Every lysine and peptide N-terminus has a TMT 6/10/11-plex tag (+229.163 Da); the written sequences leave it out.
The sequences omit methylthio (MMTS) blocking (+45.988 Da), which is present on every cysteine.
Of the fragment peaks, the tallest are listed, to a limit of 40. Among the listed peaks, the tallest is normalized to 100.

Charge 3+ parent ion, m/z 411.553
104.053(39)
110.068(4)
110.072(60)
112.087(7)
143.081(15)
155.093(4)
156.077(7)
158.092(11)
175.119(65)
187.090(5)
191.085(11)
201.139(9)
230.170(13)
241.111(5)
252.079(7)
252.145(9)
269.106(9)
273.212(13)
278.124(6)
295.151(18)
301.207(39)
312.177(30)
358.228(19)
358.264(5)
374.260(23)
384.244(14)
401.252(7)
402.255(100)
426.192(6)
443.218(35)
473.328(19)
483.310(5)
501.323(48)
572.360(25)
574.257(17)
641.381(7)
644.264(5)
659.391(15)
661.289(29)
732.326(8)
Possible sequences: {"ATVASMMHR": "99%"}
Formula: C48[13C]4H90N15[15N]O14S2 | Calculated monoisotopic mass: 1231.6368 Da | Share of listed intensity explained: 86% | Backbone bonds with an ion: 8 of 8 | Measured neutral mass: 1231.637 Da | Order taken from the database: none
Peak labels:
104.053  imm(M)
110.072  imm(H)
112.087  imm(R-NH3)
158.092  y1-NH3
175.119  y1
230.170  cleaved tag
241.111  MH-CO internal
269.106  MH internal
273.212  a1
295.151  y2-NH3
301.207  b1
312.177  y2
374.260  a2
384.244  b2-H2O
402.255  b2
426.192  y3-NH3
443.218  y3
473.328  a3
483.310  b3-H2O
501.323  b3
572.360  b4
574.257  y4
641.381  b5-H2O
644.264  y5-NH3
659.391  b5
661.289  y5
732.326  y6

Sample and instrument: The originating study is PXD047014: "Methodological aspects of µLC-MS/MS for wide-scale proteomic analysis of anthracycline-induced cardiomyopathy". The biological source of the sample is Oryctolagus cuniculus. Sample details: strain: New Zealand White; material: left ventricular myocardium; tmt channels: daunorubicin-treated and saline control, 3 animals each. Cleavage enzyme: trypsin. Data were collected with HCD fragmentation on Q Exactive.